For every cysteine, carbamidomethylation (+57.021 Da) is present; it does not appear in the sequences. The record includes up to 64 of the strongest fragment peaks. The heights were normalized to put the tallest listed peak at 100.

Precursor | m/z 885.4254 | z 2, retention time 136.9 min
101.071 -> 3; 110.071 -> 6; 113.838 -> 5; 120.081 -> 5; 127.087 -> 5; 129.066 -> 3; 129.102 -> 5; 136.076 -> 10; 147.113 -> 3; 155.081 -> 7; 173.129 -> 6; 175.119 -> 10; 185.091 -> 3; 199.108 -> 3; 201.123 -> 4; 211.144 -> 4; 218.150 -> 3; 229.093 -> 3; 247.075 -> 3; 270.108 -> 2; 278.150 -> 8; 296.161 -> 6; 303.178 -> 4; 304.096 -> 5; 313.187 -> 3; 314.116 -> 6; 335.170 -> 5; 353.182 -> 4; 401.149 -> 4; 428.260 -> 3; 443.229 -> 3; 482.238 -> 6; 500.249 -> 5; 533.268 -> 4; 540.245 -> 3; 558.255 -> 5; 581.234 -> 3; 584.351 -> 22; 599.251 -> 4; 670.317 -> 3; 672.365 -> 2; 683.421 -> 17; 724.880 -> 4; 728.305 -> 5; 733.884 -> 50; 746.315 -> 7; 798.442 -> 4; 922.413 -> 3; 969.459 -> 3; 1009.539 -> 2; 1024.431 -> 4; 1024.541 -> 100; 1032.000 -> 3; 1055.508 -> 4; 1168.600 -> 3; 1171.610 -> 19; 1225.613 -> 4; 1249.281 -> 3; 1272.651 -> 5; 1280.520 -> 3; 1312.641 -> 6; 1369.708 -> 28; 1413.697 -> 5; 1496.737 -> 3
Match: DMGPPTFPEDVPALQR
Probability: 99%
Lower-ranked matches: none
PTMs: none | Elemental formula: C78H120N20O25S | Calculated monoisotopic mass: 1768.8454 Da | Share of listed intensity explained: 71% | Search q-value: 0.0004 | Protein: Leucine zipper putative tumor suppressor 1 (LZTS1, Q9Y250) | Taxon: Homo sapiens | Neutral mass: 1768.836 Da | Stretches of unproven order: D1-M2, P8-E9, P12-L14
Fragment assignments:
  175.119 y1
  303.178 y2
  584.351 y5
  683.421 y6
  798.442 y7
  1024.541 y9
  1171.610 y10
  1272.651 y11
  1369.708 y12
  733.884 y13++
  247.075 b2
  304.096 b3
  401.149 b4
  599.251 b6
  746.315 b7
  724.880 y13-H2O++
  581.234 b6-H2O
  728.305 b7-H2O
  127.087 internal GP-CO
  155.081 internal GP
  199.108 internal PT
  278.150 internal PPT-H2O
  296.161 internal PPT
  313.187 internal ALQ
  353.182 internal GPPT
  443.229 internal PPTF
  101.071 imm(Q)
  120.081 imm(F)

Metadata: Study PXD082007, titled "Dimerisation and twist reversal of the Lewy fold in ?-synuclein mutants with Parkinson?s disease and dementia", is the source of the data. Source organism: Homo sapiens. The sample: material: brain; extract: sarkosyl-insoluble fraction; clinical group: Parkinson's disease; method: label-free LC-MS/MS, Q Exactive Plus. Digestion enzyme: trypsin. Precursors were fragmented using HCD.